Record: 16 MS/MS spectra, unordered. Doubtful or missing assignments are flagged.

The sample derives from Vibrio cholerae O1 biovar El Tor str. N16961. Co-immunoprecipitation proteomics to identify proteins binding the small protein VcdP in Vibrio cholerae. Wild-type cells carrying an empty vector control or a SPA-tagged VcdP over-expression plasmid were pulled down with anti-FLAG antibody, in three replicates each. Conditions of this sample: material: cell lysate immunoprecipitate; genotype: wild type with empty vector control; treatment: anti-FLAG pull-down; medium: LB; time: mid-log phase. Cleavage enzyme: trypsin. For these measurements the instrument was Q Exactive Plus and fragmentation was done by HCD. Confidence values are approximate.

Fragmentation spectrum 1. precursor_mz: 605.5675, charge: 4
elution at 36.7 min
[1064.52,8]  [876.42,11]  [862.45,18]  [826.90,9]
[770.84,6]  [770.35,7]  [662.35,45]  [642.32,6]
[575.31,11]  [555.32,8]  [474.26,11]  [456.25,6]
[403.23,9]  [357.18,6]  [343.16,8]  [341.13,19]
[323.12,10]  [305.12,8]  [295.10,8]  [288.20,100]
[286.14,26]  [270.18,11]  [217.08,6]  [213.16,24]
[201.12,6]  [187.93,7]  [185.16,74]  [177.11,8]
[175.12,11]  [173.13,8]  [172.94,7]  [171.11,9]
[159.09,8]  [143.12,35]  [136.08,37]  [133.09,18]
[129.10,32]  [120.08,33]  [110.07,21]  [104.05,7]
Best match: IVGIDAVVLSTQHSDSISTADLR with a sodium ion in place of a proton (+21.982 Da) (unlocalised), probability 90%
Protein's organism: Vibrio cholerae
Peaks accounted for: 110.07 -> imm H | 143.12 -> int GI-CO | 171.11 -> int GI | 173.13 -> int LS-CO | 175.12 -> y1 | 185.16 -> a2 | 201.12 -> int LS | 213.16 -> b2 | 270.18 -> b3 | 286.14 -> int GID | 288.20 -> y2 | 357.18 -> int GIDA | 403.23 -> y3 | 456.25 -> y4-H2O | 474.26 -> y4 | 575.31 -> y5 | 662.35 -> y6 | 770.35 -> y14^2+ | 826.90 -> y15^2+ | 862.45 -> y8 | 876.42 -> y16^2+

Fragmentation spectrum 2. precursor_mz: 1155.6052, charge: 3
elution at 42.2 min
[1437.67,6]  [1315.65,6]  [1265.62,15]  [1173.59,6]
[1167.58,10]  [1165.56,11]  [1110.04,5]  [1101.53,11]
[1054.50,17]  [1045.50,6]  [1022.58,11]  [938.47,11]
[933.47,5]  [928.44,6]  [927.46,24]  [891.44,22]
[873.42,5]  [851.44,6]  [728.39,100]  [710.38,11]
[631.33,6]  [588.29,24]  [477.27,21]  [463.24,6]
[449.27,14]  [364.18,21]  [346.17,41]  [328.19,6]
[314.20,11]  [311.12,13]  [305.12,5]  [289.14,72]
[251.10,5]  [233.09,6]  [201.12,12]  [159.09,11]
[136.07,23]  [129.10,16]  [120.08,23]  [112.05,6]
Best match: YSLLIEDVALQQNTLELNTHLYYPPASTQK with an M+2 precursor, probability 80%; or YSLLIEDVALQQNTLELN(+0.98)THLYYPPASTQK with an M+1 precursor, probability 10%
Protein's organism: Vibrio cholerae
Peaks accounted for under the best match: 129.10 -> y1-H2O | 136.07 -> imm Y | 201.12 -> int SL | 233.09 -> b2-H2O | 251.10 -> b2 | 314.20 -> int SLL | 346.17 -> b3-H2O | 364.18 -> b3 | 449.27 -> a4 | 463.24 -> y4 | 477.27 -> b4 | 631.33 -> y6 | 710.38 -> y7-H2O | 728.39 -> y7 | 891.44 -> y8 | 933.47 -> b8 | 1054.50 -> y9 | 1167.58 -> y10 | 1173.59 -> y20^2+ | 1265.62 -> y22^2+

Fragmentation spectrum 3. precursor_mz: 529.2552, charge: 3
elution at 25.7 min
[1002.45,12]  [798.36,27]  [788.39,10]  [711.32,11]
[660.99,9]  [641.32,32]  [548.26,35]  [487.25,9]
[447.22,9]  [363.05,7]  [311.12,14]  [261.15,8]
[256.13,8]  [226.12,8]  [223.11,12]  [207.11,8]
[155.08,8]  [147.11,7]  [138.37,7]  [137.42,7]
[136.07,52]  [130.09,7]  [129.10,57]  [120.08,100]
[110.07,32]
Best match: KTGQ(+0.98)APGFSYTDANK, probability 95%
Precursor error: +1.1 ppm
Bonds covered: 9 of 14
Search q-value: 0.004
Protein's organism: Bos taurus
Peaks accounted for: 120.08 -> imm F | 129.10 -> y1-H2O | 130.09 -> y1-NH3 | 136.07 -> imm Y | 147.11 -> y1 | 155.08 -> int PG | 226.12 -> int APG | 261.15 -> y2 | 447.22 -> y4 | 487.25 -> b5 | 548.26 -> y5 | 641.32 -> b7 | 711.32 -> y6 | 788.39 -> b8 | 798.36 -> y7 | 1002.45 -> y9

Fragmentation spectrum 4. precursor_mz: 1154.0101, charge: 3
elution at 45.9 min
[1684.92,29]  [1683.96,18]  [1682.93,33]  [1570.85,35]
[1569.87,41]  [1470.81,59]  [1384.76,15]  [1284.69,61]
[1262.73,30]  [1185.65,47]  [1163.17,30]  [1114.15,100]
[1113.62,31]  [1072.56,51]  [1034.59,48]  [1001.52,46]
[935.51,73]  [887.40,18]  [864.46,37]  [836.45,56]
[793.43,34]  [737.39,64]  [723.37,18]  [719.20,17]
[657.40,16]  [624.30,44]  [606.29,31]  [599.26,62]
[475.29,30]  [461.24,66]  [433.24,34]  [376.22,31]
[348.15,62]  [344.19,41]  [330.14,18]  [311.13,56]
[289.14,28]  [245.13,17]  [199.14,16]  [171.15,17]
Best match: VVPSYLYLVVVPFVSIIVSVVLAHAFIGPFGR with an M+2 precursor, probability 90%
Bonds covered: 12 of 31
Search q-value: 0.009
Protein's organism: Vibrio cholerae
Peaks accounted for: 171.15 -> a2 | 199.14 -> b2 | 330.14 -> int PSY-H2O | 344.19 -> int VPF | 348.15 -> int PSY | 461.24 -> int PSYL | 624.30 -> int PSYLY | 793.43 -> y7 | 864.46 -> y8 | 935.51 -> b8 | 1001.52 -> y9 | 1034.59 -> b9 | 1072.56 -> y10 | 1113.62 -> y21^2+ | 1163.17 -> y22^2+ | 1185.65 -> y11 | 1470.81 -> y14 | 1569.87 -> y15

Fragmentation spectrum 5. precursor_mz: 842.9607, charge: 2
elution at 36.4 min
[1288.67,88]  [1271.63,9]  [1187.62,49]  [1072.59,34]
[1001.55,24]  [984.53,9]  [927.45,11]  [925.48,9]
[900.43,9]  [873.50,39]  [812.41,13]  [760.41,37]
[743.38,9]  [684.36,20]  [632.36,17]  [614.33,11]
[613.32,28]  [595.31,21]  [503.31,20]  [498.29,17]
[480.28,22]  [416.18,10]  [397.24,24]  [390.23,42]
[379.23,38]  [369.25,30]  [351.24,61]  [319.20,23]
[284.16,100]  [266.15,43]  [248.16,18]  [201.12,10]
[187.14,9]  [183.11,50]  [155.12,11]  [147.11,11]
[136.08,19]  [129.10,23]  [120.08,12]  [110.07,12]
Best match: (+26.02)-VGTITDAQIQEIAATK, probability 90%
Precursor error: +1.5 ppm
Bonds covered: 14 of 15
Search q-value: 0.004
Protein's organism: Vibrio cholerae
Peaks accounted for: 129.10 -> y1-H2O | 147.11 -> y1 | 155.12 -> a2 | 183.11 -> b2 | 248.16 -> y2 | 266.15 -> b3-H2O | 284.16 -> b3 | 319.20 -> y3 | 369.25 -> a4 | 379.23 -> b4-H2O | 390.23 -> y4 | 397.24 -> b4 | 416.18 -> int TDAQ | 480.28 -> b5-H2O | 498.29 -> b5 | 503.31 -> y5 | 595.31 -> b6-H2O | 613.32 -> b6 | 632.36 -> y6 | 684.36 -> b7 | 743.38 -> y7-NH3 | 760.41 -> y7 | 812.41 -> b8 | 873.50 -> y8 | 984.53 -> y9-NH3 | 1001.55 -> y9 | 1072.59 -> y10 | 1187.62 -> y11 | 1271.63 -> y12-NH3 | 1288.67 -> y12

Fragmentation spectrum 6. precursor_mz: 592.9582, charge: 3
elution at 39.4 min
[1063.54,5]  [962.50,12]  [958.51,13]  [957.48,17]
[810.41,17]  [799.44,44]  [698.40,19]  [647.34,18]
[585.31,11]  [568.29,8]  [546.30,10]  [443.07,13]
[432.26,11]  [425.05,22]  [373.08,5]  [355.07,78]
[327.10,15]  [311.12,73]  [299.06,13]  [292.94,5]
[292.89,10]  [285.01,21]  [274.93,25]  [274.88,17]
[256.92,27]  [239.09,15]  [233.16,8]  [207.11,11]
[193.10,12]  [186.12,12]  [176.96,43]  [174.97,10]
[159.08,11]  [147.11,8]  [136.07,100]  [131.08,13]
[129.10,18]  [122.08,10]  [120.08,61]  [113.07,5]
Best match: NVDDAGFVFYTNLGSR with an M+2 precursor, probability 85%
Bonds covered: 5 of 15
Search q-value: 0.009
Protein's organism: Vibrio cholerae
Peaks accounted for: 120.08 -> imm F | 136.07 -> imm Y | 186.12 -> a2 | 432.26 -> y4 | 546.30 -> y5 | 647.34 -> y6 | 810.41 -> y7 | 957.48 -> y8

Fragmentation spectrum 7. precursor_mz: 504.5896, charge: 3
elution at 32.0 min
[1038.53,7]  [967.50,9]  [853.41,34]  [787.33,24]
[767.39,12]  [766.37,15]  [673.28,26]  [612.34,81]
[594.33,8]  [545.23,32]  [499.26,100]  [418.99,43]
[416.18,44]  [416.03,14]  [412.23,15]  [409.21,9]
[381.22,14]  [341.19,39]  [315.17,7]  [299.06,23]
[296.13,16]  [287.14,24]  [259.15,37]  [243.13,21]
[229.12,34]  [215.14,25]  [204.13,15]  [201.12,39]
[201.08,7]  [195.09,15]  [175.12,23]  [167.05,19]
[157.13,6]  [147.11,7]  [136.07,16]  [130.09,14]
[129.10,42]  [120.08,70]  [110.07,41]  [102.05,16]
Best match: (+26.02)-M(+15.99)LEEQNLISAHGK, probability 90%
Precursor error: +1.3 ppm
Bonds covered: 11 of 12
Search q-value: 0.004
Protein's organism: Vibrio cholerae
Peaks accounted for: 102.05 -> imm E | 110.07 -> imm H | 129.10 -> y1-H2O | 130.09 -> y1-NH3 | 147.11 -> y1 | 195.09 -> int HG | 201.12 -> int IS | 204.13 -> y2 | 215.14 -> int LE-CO | 243.13 -> int LE | 259.15 -> a2 | 287.14 -> b2 | 296.13 -> int SAH | 341.19 -> y3 | 409.21 -> int ISAH | 412.23 -> y4 | 416.18 -> b3 | 499.26 -> y5 | 545.23 -> b4 | 594.33 -> y6-H2O | 612.34 -> y6 | 673.28 -> b5 | 787.33 -> b6

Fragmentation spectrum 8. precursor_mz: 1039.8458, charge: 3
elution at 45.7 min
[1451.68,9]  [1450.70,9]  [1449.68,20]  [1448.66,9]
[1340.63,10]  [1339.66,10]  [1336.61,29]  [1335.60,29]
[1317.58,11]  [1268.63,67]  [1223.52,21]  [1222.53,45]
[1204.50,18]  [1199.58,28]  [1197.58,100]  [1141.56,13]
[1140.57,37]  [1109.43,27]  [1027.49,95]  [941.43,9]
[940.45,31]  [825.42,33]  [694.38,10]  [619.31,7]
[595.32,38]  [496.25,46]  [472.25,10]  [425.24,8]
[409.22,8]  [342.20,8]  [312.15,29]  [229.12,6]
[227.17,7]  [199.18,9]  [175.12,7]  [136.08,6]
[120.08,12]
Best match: AFGTLEDEMDILLIDTAAGISDMVVSFSR with an M+1 precursor, probability 99%
Bonds covered: 17 of 28
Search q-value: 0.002
Protein's organism: Vibrio cholerae
Peaks accounted for: 120.08 -> imm F | 175.12 -> y1 | 199.18 -> int IL-CO | 227.17 -> int IL | 229.12 -> int DI | 342.20 -> int DIL | 409.22 -> y3 | 472.25 -> b5-H2O | 496.25 -> y4 | 595.32 -> y5 | 619.31 -> b6 | 694.38 -> y6 | 825.42 -> y7 | 940.45 -> y8 | 1027.49 -> y9 | 1109.43 -> b10 | 1140.57 -> y10 | 1197.58 -> y11 | 1204.50 -> b11-H2O | 1222.53 -> b11 | 1268.63 -> y12 | 1317.58 -> b12-H2O | 1335.60 -> b12 | 1336.61 -> b12 13C | 1339.66 -> y13 | 1449.68 -> y27^2+

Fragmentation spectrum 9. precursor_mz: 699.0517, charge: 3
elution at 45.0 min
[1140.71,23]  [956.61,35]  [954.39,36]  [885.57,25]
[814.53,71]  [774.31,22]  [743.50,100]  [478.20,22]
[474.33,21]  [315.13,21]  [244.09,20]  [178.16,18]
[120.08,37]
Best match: NEAIM(+15.99)TFMLAAAAGIVLLTK with an M+1 precursor, probability 50%; or NEAIMTFM(+15.99)LAAAAGIVLLTK with an M+1 precursor, probability 40%
Protein's organism: Vibrio cholerae
Peaks accounted for under the best match: 120.08 -> imm F | 244.09 -> b2 | 315.13 -> b3 | 474.33 -> y4 | 743.50 -> y7 | 814.53 -> y8 | 885.57 -> y9 | 954.39 -> b8 | 956.61 -> y10

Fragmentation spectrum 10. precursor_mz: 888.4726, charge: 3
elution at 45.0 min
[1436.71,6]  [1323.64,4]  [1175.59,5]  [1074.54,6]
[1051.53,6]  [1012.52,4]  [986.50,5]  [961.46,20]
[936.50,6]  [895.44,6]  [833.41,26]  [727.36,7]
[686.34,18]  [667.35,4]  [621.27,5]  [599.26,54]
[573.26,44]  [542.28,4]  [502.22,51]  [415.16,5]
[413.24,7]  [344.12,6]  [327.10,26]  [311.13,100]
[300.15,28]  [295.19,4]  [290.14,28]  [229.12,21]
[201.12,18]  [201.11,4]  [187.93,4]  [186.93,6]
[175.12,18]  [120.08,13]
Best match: DIAIENASVVVLNFTLQFLAPDDR with an M+3 precursor, probability 99%
Bonds covered: 16 of 23
Protein's organism: Vibrio cholerae
Peaks accounted for: 120.08 -> imm F | 175.12 -> y1 | 201.12 -> a2 | 229.12 -> b2 | 290.14 -> y2 | 300.15 -> b3 | 413.24 -> b4 | 502.22 -> y4 | 542.28 -> b5 | 573.26 -> y5 | 686.34 -> y6 | 727.36 -> b7 | 833.41 -> y7 | 895.44 -> b9-H2O | 961.46 -> y8 | 1012.52 -> b10 | 1074.54 -> y9 | 1175.59 -> y10 | 1436.71 -> y12

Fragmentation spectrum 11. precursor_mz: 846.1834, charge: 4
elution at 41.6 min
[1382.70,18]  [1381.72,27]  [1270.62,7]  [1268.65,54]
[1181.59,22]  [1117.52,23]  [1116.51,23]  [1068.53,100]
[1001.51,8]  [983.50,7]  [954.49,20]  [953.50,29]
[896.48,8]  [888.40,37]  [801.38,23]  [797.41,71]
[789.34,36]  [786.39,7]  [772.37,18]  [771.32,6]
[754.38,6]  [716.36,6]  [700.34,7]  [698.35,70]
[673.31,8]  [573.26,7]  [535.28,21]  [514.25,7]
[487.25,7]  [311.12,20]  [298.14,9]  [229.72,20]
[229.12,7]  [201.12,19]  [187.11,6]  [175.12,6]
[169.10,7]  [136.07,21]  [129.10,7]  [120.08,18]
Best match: VSEPTGSMVIDIGGGTTEVAVISLN(+0.98)GVVYSSSVR, probability 90%
Precursor error: +0.7 ppm
Bonds covered: 16 of 33
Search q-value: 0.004
Protein's organism: Vibrio cholerae
Peaks accounted for: 136.07 -> imm Y | 169.10 -> b2-H2O | 175.12 -> y1 | 187.11 -> b2 | 201.12 -> int IS | 229.12 -> int ID | 298.14 -> b3-H2O | 514.25 -> b5 | 535.28 -> y5 | 573.26 -> int PTGSMV | 698.35 -> y6 | 771.32 -> b8-H2O | 789.34 -> b8 | 797.41 -> y7 | 888.40 -> b9 | 896.48 -> y8 | 953.50 -> y9 | 1001.51 -> b10 | 1068.53 -> y10 | 1116.51 -> b11 | 1117.52 -> b11 13C | 1181.59 -> y11 | 1268.65 -> y12 | 1381.72 -> y13

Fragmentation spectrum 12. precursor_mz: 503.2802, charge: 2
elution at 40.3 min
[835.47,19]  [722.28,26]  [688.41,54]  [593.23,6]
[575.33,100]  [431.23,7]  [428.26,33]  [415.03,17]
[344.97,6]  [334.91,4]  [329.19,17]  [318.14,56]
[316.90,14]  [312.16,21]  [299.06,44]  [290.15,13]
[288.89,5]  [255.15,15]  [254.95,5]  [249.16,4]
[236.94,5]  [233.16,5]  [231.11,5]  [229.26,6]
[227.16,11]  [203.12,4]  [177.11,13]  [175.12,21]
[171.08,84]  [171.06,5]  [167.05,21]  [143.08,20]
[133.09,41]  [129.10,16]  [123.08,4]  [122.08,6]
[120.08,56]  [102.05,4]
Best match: (+26.02)-SGFIFVGPR, probability 85%
Precursor error: +1.5 ppm
Bonds covered: 6 of 8
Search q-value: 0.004
Protein's organism: Vibrio cholerae
Peaks accounted for: 120.08 -> imm F | 143.08 -> a2 | 171.08 -> b2 | 175.12 -> y1 | 290.15 -> a3 | 312.16 -> y3-NH3 | 318.14 -> b3 | 329.19 -> y3 | 428.26 -> y4 | 431.23 -> b4 | 575.33 -> y5 | 688.41 -> y6 | 835.47 -> y7

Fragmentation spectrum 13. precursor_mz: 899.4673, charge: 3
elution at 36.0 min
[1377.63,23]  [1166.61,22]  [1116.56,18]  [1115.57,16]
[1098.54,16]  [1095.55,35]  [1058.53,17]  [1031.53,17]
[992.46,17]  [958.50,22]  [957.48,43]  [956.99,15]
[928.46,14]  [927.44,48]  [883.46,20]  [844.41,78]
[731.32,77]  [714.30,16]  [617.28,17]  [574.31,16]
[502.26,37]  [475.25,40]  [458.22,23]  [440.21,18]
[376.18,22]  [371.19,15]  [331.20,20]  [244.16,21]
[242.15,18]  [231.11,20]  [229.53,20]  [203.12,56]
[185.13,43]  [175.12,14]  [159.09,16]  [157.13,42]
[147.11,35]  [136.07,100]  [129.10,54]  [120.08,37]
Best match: IAGESLDVM(+15.99)VN(+0.98)GTLIAHGEVVVVNDK, probability 80%; or IAGESLDVM(+15.99)VNGTLIAHGEVVVVNDK with an M+1 precursor, probability 5%
Protein's organism: Vibrio cholerae
Peaks accounted for under the best match: 129.10 -> y1-H2O | 147.11 -> y1 | 157.13 -> a2 | 185.13 -> b2 | 242.15 -> b3 | 371.19 -> b4 | 376.18 -> y3 | 440.21 -> b5-H2O | 458.22 -> b5 | 475.25 -> y4 | 574.31 -> y5 | 958.50 -> y9 | 1166.61 -> y11

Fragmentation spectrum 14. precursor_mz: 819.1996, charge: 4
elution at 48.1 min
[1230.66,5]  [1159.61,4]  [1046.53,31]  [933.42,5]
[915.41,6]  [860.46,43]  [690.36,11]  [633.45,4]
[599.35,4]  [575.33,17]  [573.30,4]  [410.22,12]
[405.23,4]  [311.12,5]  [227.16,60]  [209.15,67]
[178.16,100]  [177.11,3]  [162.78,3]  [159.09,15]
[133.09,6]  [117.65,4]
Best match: QETMQTTLIVLAVSIVMALALWGIDGIMVR with an M+1 precursor, probability 90%
Bonds covered: 8 of 29
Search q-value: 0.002
Protein's organism: Vibrio cholerae
Peaks accounted for: 159.09 -> imm W | 405.23 -> y3 | 575.33 -> y5 | 690.36 -> y6 | 860.46 -> y8 | 915.41 -> b8-H2O | 933.42 -> b8 | 1046.53 -> b9 | 1159.61 -> y10 | 1230.66 -> y11

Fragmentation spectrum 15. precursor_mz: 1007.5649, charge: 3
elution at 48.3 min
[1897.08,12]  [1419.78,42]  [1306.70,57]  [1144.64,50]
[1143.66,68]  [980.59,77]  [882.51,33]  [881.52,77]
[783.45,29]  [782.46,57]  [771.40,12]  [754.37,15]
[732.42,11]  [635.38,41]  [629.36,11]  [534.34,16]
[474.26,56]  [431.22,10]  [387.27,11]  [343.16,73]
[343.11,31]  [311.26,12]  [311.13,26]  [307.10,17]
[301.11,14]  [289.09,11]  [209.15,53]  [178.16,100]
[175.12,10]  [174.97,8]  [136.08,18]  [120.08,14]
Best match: ADNMLLLVGLGIGYAVLYYVVFTFVIR with an M+1 precursor, probability 90%
Bonds covered: 12 of 26
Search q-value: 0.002
Protein's organism: Vibrio cholerae
Peaks accounted for: 120.08 -> imm F | 136.08 -> imm Y | 175.12 -> y1 | 301.11 -> b3 | 387.27 -> y3 | 534.34 -> y4 | 635.38 -> y5 | 754.37 -> b7-NH3 | 771.40 -> b7 | 782.46 -> y6 | 881.52 -> y7 | 980.59 -> y8 | 1143.66 -> y9 | 1306.70 -> y10 | 1419.78 -> y11

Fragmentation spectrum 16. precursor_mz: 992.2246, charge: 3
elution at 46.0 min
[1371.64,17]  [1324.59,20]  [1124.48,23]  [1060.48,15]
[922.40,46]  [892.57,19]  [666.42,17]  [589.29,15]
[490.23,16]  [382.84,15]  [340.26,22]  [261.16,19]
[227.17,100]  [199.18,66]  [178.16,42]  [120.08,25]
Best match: LILASPIALLVTLALFSLMAWM(+15.99)VDNGGK with an M+1 precursor, probability 70%; or LILASPIALLVTLALFSLMAW(+15.99)MVDNGGK with an M+1 precursor, probability 15%
Protein's organism: Vibrio cholerae
Peaks accounted for under the best match: 120.08 -> imm F | 199.18 -> a2 | 227.17 -> b2 | 261.16 -> y3 | 340.26 -> b3 | 490.23 -> y5 | 589.29 -> y6 | 922.40 -> y8 | 1060.48 -> y10-CH4SO | 1124.48 -> y10 | 1324.59 -> y12